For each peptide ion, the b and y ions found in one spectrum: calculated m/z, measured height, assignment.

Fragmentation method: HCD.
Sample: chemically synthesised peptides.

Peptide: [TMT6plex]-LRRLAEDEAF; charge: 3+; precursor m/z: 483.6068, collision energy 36
166.09 33 y1
237.12 4 y2
328.23 2 b3++
420.29 1 b5++
484.81 11 b6++
542.33 100 b7++
606.85 34 b8++
642.37 6 b9++

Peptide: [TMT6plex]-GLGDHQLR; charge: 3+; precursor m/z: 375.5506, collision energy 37
175.12 97 y1
277.16 18 y4++
287.19 31 b1
288.20 45 y2
355.20 6 b5++
363.19 5 y6++
400.28 19 b2
416.26 62 y3
419.22 3 b6++
419.73 3 y7++
457.30 28 b3
553.32 17 y4
572.32 100 b4
668.35 3 y5
709.38 5 b5
725.37 6 y6

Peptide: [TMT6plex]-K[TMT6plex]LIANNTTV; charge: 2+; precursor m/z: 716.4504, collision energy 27
219.13 7 y2
320.18 2 y3
434.22 1 y4
442.82 7 b4++
499.84 8 b5++
548.27 1 y5
556.86 31 b6++
587.43 4 b1
607.39 100 b7++
619.30 2 y6
657.91 92 b8++
700.51 3 b2
813.60 5 b3
884.63 3 b4
998.68 2 b5
1112.72 2 b6

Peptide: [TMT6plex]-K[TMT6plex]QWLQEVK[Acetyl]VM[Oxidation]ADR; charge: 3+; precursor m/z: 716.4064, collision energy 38
175.12 100 y1
290.15 7 y2
294.22 18 b1++
358.25 54 b2++
361.18 13 y3
389.20 1 y6++
451.29 87 b3++
507.83 62 b4++
508.22 5 y4
571.86 59 b5++
587.43 11 b1
607.29 5 y5
636.38 95 b6++
685.91 55 b7++
715.49 9 b2
770.97 51 b8++
777.39 4 y6
820.50 13 b9++
876.46 4 y7
901.57 6 b3
987.05 4 b12++
1005.50 4 y8
1014.65 6 b4
1133.56 4 y9
1142.71 3 b5
1246.65 2 y10
1271.75 6 b6
1370.82 5 b7

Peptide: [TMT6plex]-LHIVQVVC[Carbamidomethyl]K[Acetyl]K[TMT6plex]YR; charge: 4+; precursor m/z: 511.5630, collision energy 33
175.12 6 y1
240.66 17 b2++
297.20 18 b3++
343.25 13 b1
346.74 8 b4++
410.77 14 b5++
460.30 4 b6++
480.31 90 b2
513.29 14 y5++
562.83 28 y6++
593.40 21 b3
612.36 46 y7++
676.39 100 y8++
692.47 7 b4
725.92 47 y9++
782.47 3 y10++
820.52 2 b5
1025.58 2 y5

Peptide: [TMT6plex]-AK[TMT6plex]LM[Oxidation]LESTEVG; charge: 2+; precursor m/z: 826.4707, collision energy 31
175.11 3 y2
301.21 2 b1
516.34 4 b5++
580.86 20 b6++
624.38 14 b7++
658.47 3 b2
674.90 20 b8++
739.42 100 b9++
771.55 3 b3
788.95 42 b10++
918.58 2 b4
1031.67 2 b5
1160.71 4 b6
1247.74 2 b7
1348.79 1 b8
1477.83 2 b9

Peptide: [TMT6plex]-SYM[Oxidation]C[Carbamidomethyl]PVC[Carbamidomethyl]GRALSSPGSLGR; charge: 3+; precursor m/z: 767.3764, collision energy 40
175.12 100 y1
232.14 13 y2
293.67 4 y6++
317.20 48 b1
337.19 4 y7++
345.22 6 y3
432.26 7 y4
480.27 39 b2
489.28 10 y5
579.32 14 y12++
586.33 57 y6
627.30 17 b3
659.34 5 y13++
673.36 31 y7
757.40 79 y15++
760.39 57 y8
770.87 4 b11++
787.33 20 b4
837.41 20 y16++
857.90 5 b13++
873.48 36 y9
944.52 57 y10
983.45 10 b6

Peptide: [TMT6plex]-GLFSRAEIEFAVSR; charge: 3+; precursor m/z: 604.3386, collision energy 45
175.12 100 y1
262.15 17 y2
287.19 23 b1
361.22 10 y3
395.74 11 b5++
400.28 49 b2
432.26 20 y4
495.78 33 b7++
547.34 41 b3
552.32 14 b8++
579.32 40 y5
616.85 81 b9++
634.38 22 b4
690.38 33 b10++
708.37 30 y6
725.90 7 b11++
775.43 4 b12++
821.45 20 y7
950.49 13 y8
1021.53 20 y9
1232.68 5 b9

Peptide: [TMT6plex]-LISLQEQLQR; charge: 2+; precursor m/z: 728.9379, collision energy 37
175.12 60 y1
303.18 10 y2
343.25 100 b1
416.26 8 y3
456.34 45 b2
543.37 40 b3
544.32 28 y4
656.45 34 b4
673.36 8 y5
784.51 31 b5
801.42 12 y6
913.56 27 b6
1001.54 41 y8
1041.61 21 b7
1114.62 39 y9
1154.70 6 b8
1282.76 9 b9

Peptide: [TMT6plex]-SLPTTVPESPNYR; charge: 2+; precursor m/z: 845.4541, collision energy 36
175.12 15 y1
317.20 81 b1
338.18 5 y2
430.29 75 b2
527.34 2 b3
549.28 11 y4
628.39 8 b4
636.31 48 y5
729.43 30 b5
765.35 2 y6
828.50 35 b6
862.41 55 y7
961.47 11 y8
1054.60 9 b8
1062.52 9 y9
1141.63 5 b9
1163.57 8 y10
1260.62 100 y11
1373.71 13 y12
1515.79 4 b12

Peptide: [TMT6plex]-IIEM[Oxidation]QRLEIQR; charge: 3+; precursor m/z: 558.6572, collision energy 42
175.12 100 y1
303.18 17 y2
343.25 72 b1
407.75 7 y6++
416.26 44 y3
456.34 68 b2
471.78 17 y7++
508.79 4 b6++
545.30 37 y4
565.33 2 b7++
585.38 65 b3
629.85 13 b8++
658.39 50 y5
666.36 2 y10++
686.40 4 b9++
732.42 4 b4

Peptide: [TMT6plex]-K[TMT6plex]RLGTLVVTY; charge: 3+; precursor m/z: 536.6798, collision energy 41
182.08 32 y1
283.13 19 y2
372.27 2 b2++
507.84 31 b5++
564.39 100 b6++
613.92 67 b7++
663.46 9 b8++
1014.68 2 b5
1127.77 4 b6
1226.83 3 b7